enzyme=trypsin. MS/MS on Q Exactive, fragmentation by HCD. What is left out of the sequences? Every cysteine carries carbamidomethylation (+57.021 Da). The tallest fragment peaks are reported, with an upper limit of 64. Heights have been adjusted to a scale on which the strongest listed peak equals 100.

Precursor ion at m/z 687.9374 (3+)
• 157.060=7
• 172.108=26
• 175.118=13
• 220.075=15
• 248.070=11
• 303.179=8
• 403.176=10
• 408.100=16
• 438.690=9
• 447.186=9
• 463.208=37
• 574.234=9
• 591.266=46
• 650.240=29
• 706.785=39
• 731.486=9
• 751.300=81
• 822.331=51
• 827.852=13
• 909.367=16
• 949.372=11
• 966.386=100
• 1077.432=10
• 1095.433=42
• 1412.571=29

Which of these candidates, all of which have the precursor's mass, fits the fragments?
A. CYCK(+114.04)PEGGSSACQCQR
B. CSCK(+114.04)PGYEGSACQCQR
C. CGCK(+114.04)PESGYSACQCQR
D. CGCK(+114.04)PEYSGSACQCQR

Choice B (CSCK(+114.04)PGYEGSACQCQR). Match counts for b and y ions: 7 for A, 15 for B, 7 for C and 8 for D.

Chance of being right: 99%
Peak labels: 175.118: y1 | 220.075: a2 | 248.070: b2 | 303.179: y2 | 403.176: int CK(+114.04) | 408.100: b3 | 447.186: int PGYE | 463.208: y3 | 574.234: y4-NH3 | 591.266: y4 | 650.240: b4 | 706.785: y12++ | 751.300: y5 | 822.331: y6 | 827.852: y13++ | 909.367: y7 | 949.372: b7-H2O | 966.386: y8 | 1077.432: y9-H2O | 1095.433: y9 | 1412.571: y12